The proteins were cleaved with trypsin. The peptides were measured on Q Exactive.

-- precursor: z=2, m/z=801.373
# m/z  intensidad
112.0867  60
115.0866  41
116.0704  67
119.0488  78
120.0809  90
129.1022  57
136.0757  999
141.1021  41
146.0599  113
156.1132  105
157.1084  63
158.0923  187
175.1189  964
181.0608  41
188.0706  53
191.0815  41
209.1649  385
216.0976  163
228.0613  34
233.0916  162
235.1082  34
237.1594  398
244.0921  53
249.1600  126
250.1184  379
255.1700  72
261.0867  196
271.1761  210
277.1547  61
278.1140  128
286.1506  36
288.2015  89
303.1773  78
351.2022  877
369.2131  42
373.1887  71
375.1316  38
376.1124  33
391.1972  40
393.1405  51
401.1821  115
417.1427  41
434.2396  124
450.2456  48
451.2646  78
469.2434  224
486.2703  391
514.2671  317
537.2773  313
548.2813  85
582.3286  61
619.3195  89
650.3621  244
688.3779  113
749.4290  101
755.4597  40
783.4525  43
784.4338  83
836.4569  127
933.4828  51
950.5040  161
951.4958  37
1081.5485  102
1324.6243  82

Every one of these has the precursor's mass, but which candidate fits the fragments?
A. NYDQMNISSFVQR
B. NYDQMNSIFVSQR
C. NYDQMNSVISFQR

C
Matched b and y ions by option: 8 for A, 9 for B and 12 for C.

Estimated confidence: 0.99
Explained peaks:
y1+: 175.1189
y2+: 303.1773
y3+: 450.2456
y4+: 537.2773
y5+: 650.3621
y6+: 749.4290
y7+: 836.4569
y8+: 950.5040
y9+: 1081.5485
y11+: 1324.6243
b2+: 278.1140
b3+: 393.1405
y1-H2O+: 157.1084
y1-NH3+: 158.0923
y2-NH3+: 286.1506
y8-NH3+: 933.4828
b2-NH3+: 261.0867
b3-H2O+: 375.1316
b3-NH3+: 376.1124
a2+: 250.1184
int(DQ-CO): 216.0976
int(SF): 235.1082
int(DQ): 244.0921
imm R-NH3: 112.0867
imm F: 120.0809
imm Y: 136.0757